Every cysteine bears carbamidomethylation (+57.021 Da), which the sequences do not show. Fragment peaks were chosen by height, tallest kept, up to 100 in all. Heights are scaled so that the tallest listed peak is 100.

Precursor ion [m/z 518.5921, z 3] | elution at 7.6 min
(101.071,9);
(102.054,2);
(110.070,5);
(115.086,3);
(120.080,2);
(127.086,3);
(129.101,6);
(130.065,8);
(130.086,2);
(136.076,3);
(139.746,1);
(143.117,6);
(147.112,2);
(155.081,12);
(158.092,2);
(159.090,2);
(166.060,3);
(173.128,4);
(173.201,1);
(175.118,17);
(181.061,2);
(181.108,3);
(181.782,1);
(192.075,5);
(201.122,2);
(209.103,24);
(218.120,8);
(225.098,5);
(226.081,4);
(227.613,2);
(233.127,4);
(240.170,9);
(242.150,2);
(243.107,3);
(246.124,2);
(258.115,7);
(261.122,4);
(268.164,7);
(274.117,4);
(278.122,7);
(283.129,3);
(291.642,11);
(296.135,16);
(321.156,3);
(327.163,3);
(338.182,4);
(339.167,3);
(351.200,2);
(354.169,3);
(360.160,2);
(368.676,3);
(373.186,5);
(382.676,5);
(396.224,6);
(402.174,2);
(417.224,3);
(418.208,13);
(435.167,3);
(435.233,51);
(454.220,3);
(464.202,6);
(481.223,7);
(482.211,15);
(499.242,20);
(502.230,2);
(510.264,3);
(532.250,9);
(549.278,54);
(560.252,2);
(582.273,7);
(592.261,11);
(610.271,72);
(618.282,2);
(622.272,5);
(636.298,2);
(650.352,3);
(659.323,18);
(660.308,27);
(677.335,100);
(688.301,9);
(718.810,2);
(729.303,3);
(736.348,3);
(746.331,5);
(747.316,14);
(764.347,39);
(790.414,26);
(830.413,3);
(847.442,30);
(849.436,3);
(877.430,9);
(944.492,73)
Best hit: AHSWQPGIQNPYR
Match confidence: almost certain
Modified residues: none
Share of listed intensity explained: 81%
Backbone bonds with an ion: 11 of 12
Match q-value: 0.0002
Precursor neutral mass: 1552.754 Da
Stretches of unproven order: A1-H2
Interpreted peaks: 175.118 (y1) | 338.182 (y2) | 435.233 (y3) | 218.120 (y3^2) | 549.278 (y4) | 677.335 (y5) | 339.167 (y5^2) | 790.414 (y6) | 847.442 (y7) | 944.492 (y8) | 209.103 (b2) | 296.135 (b3) | 482.211 (b4) | 610.271 (b5) | 354.169 (b6^2) | 764.347 (b7) | 382.676 (b7^2) | 877.430 (b8) | 158.092 (y1-17) | 321.156 (y2-17) | 417.224 (y3-18) | 418.208 (y3-17) | 532.250 (y4-17) | 660.308 (y5-17) | 830.413 (y7-17) | 278.122 (b3-18) | 464.202 (b4-18) | 592.261 (b5-18) | 746.331 (b7-18) | 747.316 (b7-17) | 181.108 (a2) | 454.220 (a4) | 582.273 (a5) | 736.348 (a7) | 849.436 (a8) | 127.086 (internal-PG-28) | 155.081 (internal-PG) | 225.098 (internal-HS) | 233.127 (internal-PY-28) | 242.150 (internal-IQ) | 243.107 (internal-QN) | 246.124 (internal-SW-28) | 261.122 (internal-PY) | 268.164 (internal-PGI) | 274.117 (internal-SW) | 396.224 (internal-QPGI) | 402.174 (internal-SWQ) | 510.264 (internal-PGIQN) | 101.071 (imm Q) | 110.070 (imm H) | 136.076 (imm Y) | 159.090 (imm W)

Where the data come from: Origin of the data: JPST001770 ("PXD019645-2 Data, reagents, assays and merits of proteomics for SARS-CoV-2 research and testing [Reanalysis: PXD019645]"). Protein digestion was performed with trypsin. The instrument in this experiment was Orbitrap Fusion Lumos.